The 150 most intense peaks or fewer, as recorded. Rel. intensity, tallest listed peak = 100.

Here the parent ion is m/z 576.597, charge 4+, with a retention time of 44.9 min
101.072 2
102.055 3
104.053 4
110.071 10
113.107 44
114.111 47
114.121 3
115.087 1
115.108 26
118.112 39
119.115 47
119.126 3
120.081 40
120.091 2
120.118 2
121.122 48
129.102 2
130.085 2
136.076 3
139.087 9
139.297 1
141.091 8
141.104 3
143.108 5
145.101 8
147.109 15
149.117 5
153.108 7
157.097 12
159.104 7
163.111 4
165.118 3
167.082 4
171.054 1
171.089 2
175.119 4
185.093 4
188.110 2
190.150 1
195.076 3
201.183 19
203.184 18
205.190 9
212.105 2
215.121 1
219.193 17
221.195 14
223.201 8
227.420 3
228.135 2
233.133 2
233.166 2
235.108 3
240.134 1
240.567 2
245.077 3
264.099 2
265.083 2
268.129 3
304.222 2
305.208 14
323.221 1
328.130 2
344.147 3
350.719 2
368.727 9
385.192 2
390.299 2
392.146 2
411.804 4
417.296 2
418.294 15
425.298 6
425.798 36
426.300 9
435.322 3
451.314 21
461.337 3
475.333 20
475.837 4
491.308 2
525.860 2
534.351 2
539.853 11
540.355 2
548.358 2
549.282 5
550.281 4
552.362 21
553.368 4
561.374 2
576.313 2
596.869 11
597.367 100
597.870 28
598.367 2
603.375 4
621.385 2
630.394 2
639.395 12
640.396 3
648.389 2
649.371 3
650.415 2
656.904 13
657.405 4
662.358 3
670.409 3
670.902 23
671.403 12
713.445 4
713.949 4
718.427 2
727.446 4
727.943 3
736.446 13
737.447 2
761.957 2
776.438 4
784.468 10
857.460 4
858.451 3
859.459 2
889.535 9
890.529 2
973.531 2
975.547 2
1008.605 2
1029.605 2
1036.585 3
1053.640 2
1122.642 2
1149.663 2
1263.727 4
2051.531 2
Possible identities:
1) [iTRAQ8plex]-LK[iTRAQ8plex]VEDFLNPSTK[iTRAQ8plex], 99%
PTMs: an iTRAQ 8-plex tag on the N-terminus, an iTRAQ 8-plex tag on K2 and an iTRAQ 8-plex tag on K12
Chemical formula: C84[13C]21H175N24[15N]3O29
Intensity explained: 62%
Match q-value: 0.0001
Stretches of unproven order: none
Peak identities: 451.314 y1 +K[iTRAQ8plex], 552.362 y2 +T, 639.395 y3 +S, 736.446 y4 +P, 368.727 y4++, 418.294 b1 +[iTRAQ8plex]-L, 425.798 b2++ +K[iTRAQ8plex], 475.333 b3++ +V, 539.853 b4++ +E, 597.367 b5++ +D, 670.902 b6++ +F, 727.446 b7++ +L, 784.468 b8++ +N, 534.351 y2-H2O, 621.385 y3-H2O, 718.427 y4-H2O, 390.299 a1, 157.097 int(PS-CO), 167.082 int(PS-H2O), 185.093 int(PS), 228.135 int(LN), 245.077 int(ED), 776.438 int(K[iTRAQ8plex]VED), 102.055 Imm-E, 305.208 cleaved tag, 113.107 reporter, 114.111 reporter, 114.121 reporter, 115.108 reporter, 118.112 reporter, 119.115 reporter, 120.118 reporter, 121.122 reporter, 426.300 b2++ 13C, 475.837 b3++ 13C, 540.355 b4++ 13C, 553.368 y2 13C, 597.870 b5++ 13C, 598.367 b5++ 13C2, 640.396 y3 13C, 671.403 b6++ 13C, 727.943 b7++ 13C, 737.447 y4 13C

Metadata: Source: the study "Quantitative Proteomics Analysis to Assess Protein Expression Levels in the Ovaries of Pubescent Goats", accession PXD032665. Source organism: Capra hircus. Sample conditions: strain: Anhui white goat; material: ovary; itraq mix: prepubertal and pubertal ovaries. The proteins had been digested by trypsin. Which instrument? Q Exactive HF.